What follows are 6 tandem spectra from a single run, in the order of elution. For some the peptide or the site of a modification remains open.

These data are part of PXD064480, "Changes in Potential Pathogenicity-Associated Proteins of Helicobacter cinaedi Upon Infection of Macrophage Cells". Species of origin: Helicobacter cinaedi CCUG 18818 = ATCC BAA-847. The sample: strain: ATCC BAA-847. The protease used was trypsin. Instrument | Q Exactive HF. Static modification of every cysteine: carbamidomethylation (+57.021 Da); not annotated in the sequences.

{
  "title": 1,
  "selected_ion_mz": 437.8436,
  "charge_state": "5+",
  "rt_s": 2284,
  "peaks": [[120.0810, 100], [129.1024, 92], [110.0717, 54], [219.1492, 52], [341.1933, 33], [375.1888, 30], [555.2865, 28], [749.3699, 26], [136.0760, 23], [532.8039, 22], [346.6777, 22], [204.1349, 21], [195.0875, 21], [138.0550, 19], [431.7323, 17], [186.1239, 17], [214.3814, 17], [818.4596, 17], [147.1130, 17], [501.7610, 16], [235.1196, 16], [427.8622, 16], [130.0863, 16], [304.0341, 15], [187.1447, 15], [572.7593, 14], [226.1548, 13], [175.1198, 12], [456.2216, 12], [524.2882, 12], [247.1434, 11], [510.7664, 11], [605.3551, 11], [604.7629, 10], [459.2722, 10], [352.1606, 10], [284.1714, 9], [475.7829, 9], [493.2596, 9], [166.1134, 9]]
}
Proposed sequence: FVKNKPHVNVGTIGHVDHGK picked at isotope +2 (0.99)
Annotated peaks: immonium H 110.0717, immonium F 120.0810, y1-H2O 129.1024, y1-NH3 130.0863, y1 147.1130, y2-H2O 186.1239, internal-GH 195.0875, y2 204.1349, a2 219.1492, internal-KP 226.1548, internal-PH 235.1196, b2 247.1434, y3 341.1933, y6++ 346.6777, internal-HVD 352.1606, y7++ 375.1888, y8++ 431.7323, y4 456.2216, b8++ 475.7829, y10-H2O++ 501.7610, y10++ 510.7664, b9-NH3++ 524.2882, b9++ 532.8039, y5 555.2865, y7 749.3699

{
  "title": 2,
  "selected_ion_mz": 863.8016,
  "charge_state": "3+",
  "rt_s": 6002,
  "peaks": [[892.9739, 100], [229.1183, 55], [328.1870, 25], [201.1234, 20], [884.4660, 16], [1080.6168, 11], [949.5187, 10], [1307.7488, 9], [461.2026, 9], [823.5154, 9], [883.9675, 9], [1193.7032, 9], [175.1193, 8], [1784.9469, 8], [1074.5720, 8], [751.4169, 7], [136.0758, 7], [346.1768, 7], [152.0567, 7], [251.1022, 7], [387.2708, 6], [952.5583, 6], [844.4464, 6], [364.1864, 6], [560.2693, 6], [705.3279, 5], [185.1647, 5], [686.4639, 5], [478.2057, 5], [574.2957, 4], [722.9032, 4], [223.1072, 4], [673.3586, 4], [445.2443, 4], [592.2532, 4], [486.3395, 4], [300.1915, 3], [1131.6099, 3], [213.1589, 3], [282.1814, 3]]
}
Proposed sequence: VEVISYIPGEGHNLQEHSIVLVR picked at isotope +1 (0.99)
Annotated peaks: immonium Y 136.0758, y1 175.1193, internal-VI-CO 185.1647, a2 201.1234, internal-VI 213.1589, internal-SY-CO 223.1072, b2 229.1183, internal-SY 251.1022, a3 300.1915, b3 328.1870, internal-ISY-H2O 346.1768, internal-ISY 364.1864, y3 387.2708, internal-PGEGH 478.2057, y4 486.3395, b6-H2O 673.3586, y6 686.4639, y12++ 722.9032, y13++ 751.4169, y7 823.5154, y15++ 844.4464, y16-H2O++ 883.9675, y16-NH3++ 884.4660, y16++ 892.9739, y17++ 949.5187, y8 952.5583, y19++ 1074.5720, y9 1080.6168, y10 1193.7032, y11 1307.7488, y16 1784.9469

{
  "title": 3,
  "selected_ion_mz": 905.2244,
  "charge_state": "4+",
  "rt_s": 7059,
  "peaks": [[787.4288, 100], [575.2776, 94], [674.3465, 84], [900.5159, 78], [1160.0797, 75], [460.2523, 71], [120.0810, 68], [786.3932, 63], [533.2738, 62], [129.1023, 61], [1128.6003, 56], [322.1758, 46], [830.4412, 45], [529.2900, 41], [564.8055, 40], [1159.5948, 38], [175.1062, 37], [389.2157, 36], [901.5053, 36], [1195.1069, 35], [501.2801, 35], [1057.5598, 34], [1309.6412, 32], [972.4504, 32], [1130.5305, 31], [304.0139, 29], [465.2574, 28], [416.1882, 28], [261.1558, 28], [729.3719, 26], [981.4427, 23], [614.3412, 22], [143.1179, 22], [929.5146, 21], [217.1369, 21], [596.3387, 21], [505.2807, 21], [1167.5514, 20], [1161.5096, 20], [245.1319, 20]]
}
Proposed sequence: FGVSAAPTVVAGAVAGGGAAAAEEKTDFNVILVDAGANK picked at isotope +2 (0.90)
Annotated peaks: immonium F 120.0810, y1-H2O 129.1023, y2 261.1558, y4 389.2157, y5 460.2523, a6 505.2807, b6 533.2738, y6 575.2776, y7 674.3465, y8 787.4288, b9 830.4412, y9 900.5159, b10 929.5146, b12 1057.5598, b13 1128.6003, y24++ 1159.5948, y25++ 1195.1069

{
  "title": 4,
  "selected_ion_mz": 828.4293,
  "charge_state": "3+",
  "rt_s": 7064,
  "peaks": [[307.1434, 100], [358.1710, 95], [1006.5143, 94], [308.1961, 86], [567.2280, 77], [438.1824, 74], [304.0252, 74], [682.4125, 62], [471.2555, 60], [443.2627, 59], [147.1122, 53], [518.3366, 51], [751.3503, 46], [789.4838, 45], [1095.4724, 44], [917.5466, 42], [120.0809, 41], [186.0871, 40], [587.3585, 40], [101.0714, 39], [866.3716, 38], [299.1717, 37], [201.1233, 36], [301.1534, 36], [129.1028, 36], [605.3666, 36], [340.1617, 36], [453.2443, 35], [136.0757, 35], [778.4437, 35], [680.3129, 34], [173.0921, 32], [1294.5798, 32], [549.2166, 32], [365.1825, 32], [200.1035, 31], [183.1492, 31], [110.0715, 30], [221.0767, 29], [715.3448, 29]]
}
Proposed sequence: TAQGIPPLPLSLAQTQN(deam)AIEMCK picked at isotope +1 (0.90)
Annotated peaks: immonium Q 101.0714, y1-H2O 129.1028, y1 147.1122, b2 173.0921, internal-QG 186.0871, internal-AQ 200.1035, internal-LS 201.1233, internal-QGI 299.1717, b3 301.1534, y2 307.1434, internal-IPP 308.1961, b4-H2O 340.1617, b4 358.1710, y3 438.1824, a5 443.2627, b5-H2O 453.2443, b5 471.2555, internal-PPLPL 518.3366, y4-H2O 549.2166, y4 567.2280, internal-PPLPLS 605.3666, y5 680.3129, y6 751.3503, b8 778.4437, y7 866.3716, y18++ 1006.5143, y9 1095.4724, y11 1294.5798

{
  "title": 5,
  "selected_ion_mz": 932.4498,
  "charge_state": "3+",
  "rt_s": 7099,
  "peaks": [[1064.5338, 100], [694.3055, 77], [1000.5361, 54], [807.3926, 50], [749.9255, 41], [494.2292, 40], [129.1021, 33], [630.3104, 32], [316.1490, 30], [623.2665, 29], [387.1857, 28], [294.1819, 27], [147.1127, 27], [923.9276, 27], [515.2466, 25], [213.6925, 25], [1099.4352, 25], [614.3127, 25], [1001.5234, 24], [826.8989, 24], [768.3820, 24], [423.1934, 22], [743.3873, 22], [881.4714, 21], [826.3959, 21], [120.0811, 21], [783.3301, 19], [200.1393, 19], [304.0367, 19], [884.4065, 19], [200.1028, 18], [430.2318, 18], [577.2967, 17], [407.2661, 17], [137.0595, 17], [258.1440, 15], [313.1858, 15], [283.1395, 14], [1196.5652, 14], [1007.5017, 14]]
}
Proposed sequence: SDIAQVATISAN(deam)SDENIGSLIAEAM(ox)EK picked at isotope +1 (0.50); or SDIAQVATISANSDEN(deam)IGSLIAEAM(ox)EK picked at isotope +1 (0.35)
Annotated peaks (best match): y1-H2O 129.1021, y1 147.1127, internal-AQ 200.1028, y2-H2O 258.1440, internal-IAQ 313.1858, b3 316.1490, b4 387.1857, y3 423.1934, y4-CH4SO 430.2318, y4 494.2292, b5 515.2466, b6 614.3127, y5 623.2665, y6-CH4SO 630.3104, y6 694.3055, y7-CH4SO 743.3873, b8-H2O 768.3820, y7 807.3926, b9-H2O 881.4714, y10-CH4SO 1000.5361, y9 1007.5017, y10 1064.5338

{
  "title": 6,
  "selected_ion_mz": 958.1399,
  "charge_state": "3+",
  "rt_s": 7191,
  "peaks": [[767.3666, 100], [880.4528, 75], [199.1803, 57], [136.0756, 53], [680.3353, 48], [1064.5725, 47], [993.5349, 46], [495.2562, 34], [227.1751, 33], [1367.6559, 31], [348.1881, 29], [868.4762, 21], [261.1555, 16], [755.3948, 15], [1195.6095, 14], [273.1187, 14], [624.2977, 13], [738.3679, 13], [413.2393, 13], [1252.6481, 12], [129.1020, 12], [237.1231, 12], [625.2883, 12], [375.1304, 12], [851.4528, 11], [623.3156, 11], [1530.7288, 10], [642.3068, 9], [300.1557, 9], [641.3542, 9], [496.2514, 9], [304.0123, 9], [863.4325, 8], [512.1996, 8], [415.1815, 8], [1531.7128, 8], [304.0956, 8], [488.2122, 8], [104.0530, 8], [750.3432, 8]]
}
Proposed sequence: LIEGLDNIGNTTTYN(deam)GMALLSGQFSNK (0.90)
Annotated peaks: immonium M 104.0530, y1-H2O 129.1020, immonium Y 136.0756, a2 199.1803, b2 227.1751, y2 261.1555, internal-GNT 273.1187, internal-IEG 300.1557, internal-N(deam)GM 304.0956, y3 348.1881, internal-N(deam)GMA 375.1304, b4 413.2393, internal-EGLD 415.1815, y4 495.2562, y5 623.3156, b6 641.3542, y6 680.3353, b7-NH3 738.3679, y7-NH3 750.3432, b7 755.3948, y7 767.3666, b8-NH3 851.4528, y8-NH3 863.4325, b8 868.4762, y8 880.4528, y9 993.5349, y10 1064.5725, y11 1195.6095, y13 1367.6559, y14 1530.7288